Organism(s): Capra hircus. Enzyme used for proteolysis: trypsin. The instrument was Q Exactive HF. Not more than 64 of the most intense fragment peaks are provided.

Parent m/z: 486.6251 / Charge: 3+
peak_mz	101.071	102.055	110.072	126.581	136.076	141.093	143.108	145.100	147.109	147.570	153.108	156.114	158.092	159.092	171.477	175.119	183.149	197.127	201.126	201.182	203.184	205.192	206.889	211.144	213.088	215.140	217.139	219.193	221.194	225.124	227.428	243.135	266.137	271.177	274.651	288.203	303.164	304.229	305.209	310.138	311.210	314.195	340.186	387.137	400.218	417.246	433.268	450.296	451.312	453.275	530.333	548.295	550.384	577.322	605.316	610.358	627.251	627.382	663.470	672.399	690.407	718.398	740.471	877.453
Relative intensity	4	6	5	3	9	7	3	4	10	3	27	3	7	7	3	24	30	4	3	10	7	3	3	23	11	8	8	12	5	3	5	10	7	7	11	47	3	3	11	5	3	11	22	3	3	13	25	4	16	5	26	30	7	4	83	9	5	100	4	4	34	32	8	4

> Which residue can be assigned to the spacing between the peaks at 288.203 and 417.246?
A residue mass of 129.043, that of glutamate (E), matches the observed gap of 129.043.

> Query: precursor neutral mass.
Using (m/z − 1.00728) × 3, the mass is 1456.853 Da.

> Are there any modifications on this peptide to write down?
Yes (an iTRAQ 8-plex tag on the N-terminus).

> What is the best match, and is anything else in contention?
(itraq8)-QDGLIPLEIR
Estimated probability: 0.99

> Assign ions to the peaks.
175.119 -> y1, 288.203 -> y2, 417.246 -> y3, 530.333 -> y4, 627.382 -> y5, 314.195 -> y5++, 740.471 -> y6, 433.268 -> b1, 548.295 -> b2, 605.316 -> b3, 718.398 -> b4, 158.092 -> y1-NH3, 271.177 -> y2-NH3, 400.218 -> y3-NH3, 610.358 -> y5-NH3, 577.322 -> a3, 690.407 -> a4, 183.149 -> int. IP-CO, 211.144 -> int. IP, 215.140 -> int. LE-CO, 225.124 -> int. LE-H2O, 243.135 -> int. LE, 340.186 -> int. PLE, 101.071 -> immonium Q, 102.055 -> immonium E

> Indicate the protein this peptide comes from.
Methanethiol oxidase (A0A8C2QRU5), residues 468 to 477; the same sequence is also encoded elsewhere (other genes: 4).

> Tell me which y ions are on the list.
y1, y2, y3, y4, y5 and y6.